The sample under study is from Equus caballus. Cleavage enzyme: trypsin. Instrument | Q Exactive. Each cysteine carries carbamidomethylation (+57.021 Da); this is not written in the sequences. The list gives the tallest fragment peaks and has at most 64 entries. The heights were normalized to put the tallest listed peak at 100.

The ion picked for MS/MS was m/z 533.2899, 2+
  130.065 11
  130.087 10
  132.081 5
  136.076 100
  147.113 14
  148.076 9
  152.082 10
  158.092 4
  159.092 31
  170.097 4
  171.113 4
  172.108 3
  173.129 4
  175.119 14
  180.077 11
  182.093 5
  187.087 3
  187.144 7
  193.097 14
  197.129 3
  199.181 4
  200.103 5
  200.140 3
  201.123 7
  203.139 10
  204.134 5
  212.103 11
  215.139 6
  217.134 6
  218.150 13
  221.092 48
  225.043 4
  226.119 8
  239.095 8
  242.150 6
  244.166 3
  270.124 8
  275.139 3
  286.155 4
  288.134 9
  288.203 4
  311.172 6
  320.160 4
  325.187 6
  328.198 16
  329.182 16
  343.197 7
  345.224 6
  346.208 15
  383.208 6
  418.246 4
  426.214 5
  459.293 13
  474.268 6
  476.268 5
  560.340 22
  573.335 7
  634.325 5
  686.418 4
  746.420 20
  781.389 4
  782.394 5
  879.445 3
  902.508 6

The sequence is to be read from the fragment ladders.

The 2+ precursor at m/z 533.2899 corresponds to a neutral mass of 1064.565 Da.

For the y series, read from the C-terminus and start from water plus a proton (19.018):
y1 147.113: +128.095 = K
y2 218.150: +71.037 = A
y3 346.208: +128.058 = Q
y4 459.293: +113.085 = L/I
y5 560.340: +101.047 = T
y6 746.420: +186.080 = W
y? 902.508: +156.088 = a gap that fits R, or G + V (order open)
What is left from the last y ion to MH+: 163.06 = Y

b series from the N-terminal end, starting value H+ (1.007):
b2 221.092: +220.085 = a gap that fits G + Y (order open)
b3 320.160: +99.068 = V

Across the two ladders, b 221.092 to the complement of y 902.508: 57.02 = G

Sequence matched: YGVWTIQAK (theoretical mass 1064.565 Da). The steps do not tell L from I, so the letters chosen there are not shown by the ladders.

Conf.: firm, 99%
Labelled peaks: y1-NH3 = 130.087, immonium Y = 136.076, y1 = 147.113, immonium W = 159.092, internal QA-CO = 172.108, internal TI-CO = 187.144, a2 = 193.097, internal TI-H2O = 197.129, internal QA = 200.103, y2-H2O = 200.140, y2-NH3 = 201.123, internal TI = 215.139, y2 = 218.150, b2 = 221.092, internal IQ = 242.150, internal WT-H2O = 270.124, internal VW = 286.155, internal WT = 288.134, b3 = 320.160, internal TIQ-H2O = 325.187, y3-H2O = 328.198, y3-NH3 = 329.182, internal TIQ = 343.197, y3 = 346.208, y4 = 459.293, y5 = 560.340, y6 = 746.420, y8 = 902.508